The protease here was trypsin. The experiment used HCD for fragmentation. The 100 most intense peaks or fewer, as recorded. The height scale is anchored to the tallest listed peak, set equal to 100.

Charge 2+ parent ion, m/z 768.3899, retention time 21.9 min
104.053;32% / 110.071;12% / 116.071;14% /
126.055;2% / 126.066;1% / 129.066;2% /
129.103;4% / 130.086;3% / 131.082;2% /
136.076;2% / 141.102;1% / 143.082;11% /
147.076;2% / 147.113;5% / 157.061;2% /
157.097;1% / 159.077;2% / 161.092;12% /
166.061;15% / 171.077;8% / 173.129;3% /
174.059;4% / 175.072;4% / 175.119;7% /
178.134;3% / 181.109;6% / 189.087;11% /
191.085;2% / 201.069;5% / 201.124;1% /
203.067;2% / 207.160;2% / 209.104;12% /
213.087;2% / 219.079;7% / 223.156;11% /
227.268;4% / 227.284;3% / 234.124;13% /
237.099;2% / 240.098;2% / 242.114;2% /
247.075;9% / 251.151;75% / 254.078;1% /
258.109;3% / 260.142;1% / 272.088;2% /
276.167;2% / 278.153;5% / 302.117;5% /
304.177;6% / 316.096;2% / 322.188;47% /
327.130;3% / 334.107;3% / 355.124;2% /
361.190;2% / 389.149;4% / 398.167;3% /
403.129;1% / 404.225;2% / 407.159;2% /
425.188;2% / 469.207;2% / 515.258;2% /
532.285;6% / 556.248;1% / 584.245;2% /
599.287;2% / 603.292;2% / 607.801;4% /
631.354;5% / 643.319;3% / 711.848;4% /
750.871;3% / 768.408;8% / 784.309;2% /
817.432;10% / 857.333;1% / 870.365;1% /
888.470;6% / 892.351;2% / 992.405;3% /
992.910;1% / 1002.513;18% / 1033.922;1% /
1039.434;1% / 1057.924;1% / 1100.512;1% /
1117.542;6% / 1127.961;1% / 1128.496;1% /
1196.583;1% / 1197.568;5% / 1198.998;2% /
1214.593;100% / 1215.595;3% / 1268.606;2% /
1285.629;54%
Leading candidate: LHAPDNAWVQQTR
Estimated confidence: 99%
Molecular formula: C67H102N22O20
Calculated monoisotopic mass: 1534.7641 Da
Precursor neutral mass: 1534.765 Da
Residues whose order the peaks leave open: none
Annotation:
* 110.071 = immonium H
* 175.119 = y1
* 181.109 = int HA-CO
* 209.104 = int HA
* 213.087 = int PD
* 223.156 = a2
* 251.151 = b2
* 276.167 = y2
* 304.177 = b3-H2O
* 322.188 = b3
* 327.130 = int PDN
* 398.167 = int APDN
* 404.225 = y3
* 515.258 = y4-NH3
* 532.285 = y4
* 584.245 = int PDNAW
* 599.287 = y10-NH3++
* 607.801 = y10++
* 631.354 = y5
* 643.319 = y11++
* 711.848 = y12++
* 817.432 = y6
* 888.470 = y7
* 1002.513 = y8
* 1100.512 = y9-NH3
* 1117.542 = y9
* 1196.583 = y10-H2O
* 1197.568 = y10-NH3
* 1214.593 = y10
* 1215.595 = y10 isotope
* 1268.606 = y11-NH3
* 1285.629 = y11